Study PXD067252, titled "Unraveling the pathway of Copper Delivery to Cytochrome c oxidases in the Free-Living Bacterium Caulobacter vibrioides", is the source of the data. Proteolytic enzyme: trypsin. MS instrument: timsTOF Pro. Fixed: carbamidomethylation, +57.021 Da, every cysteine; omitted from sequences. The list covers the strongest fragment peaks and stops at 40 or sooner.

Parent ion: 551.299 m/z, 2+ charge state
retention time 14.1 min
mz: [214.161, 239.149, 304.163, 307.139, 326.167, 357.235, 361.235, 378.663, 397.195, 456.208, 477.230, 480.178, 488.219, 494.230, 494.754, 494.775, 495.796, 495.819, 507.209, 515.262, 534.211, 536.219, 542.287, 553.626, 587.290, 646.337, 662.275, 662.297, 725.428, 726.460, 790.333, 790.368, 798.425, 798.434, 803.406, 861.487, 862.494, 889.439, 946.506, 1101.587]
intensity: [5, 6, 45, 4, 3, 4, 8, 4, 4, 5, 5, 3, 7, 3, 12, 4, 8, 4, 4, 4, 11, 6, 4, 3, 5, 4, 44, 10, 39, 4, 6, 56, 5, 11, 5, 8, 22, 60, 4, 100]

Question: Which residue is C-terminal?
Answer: R (arginine).

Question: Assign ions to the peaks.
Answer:
304.163 y2+
534.211 y4+
662.275 y5+
790.368 y6+
889.439 y7+
494.754 y8++
798.434 b7+
542.287 prec-H2O++
1101.587 prec+

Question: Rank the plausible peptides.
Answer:
  LVVKQDDER (confidence 0.99)